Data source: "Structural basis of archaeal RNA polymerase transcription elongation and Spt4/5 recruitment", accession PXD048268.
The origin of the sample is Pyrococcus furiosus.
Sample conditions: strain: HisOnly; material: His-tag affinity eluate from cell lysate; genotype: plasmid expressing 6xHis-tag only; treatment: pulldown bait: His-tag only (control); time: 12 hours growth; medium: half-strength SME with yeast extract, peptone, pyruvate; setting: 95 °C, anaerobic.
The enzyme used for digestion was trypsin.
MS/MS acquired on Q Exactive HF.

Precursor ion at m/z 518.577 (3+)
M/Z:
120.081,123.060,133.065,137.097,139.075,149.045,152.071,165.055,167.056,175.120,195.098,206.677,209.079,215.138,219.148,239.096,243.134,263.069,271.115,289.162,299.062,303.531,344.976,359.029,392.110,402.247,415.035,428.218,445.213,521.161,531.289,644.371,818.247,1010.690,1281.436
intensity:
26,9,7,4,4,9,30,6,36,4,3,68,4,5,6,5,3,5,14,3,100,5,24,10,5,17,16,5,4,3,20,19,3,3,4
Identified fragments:
- imm. F, 120.081
- y1, 175.120
- b2, 263.069
- y2, 289.162
- b3, 392.110
- y3, 402.247
- b4-H2O, 521.161
- y4, 531.289
- y5, 644.371
What it could be:
1. M(ox)DEFEEIIEINR - 99%
Formula: C66H104N16O25S
Share of listed intensity explained: 21%
Backbone bonds with an ion: 7 of 11
Measured neutral mass: 1552.709 Da
Order taken from the database: M1-D2, F4-I7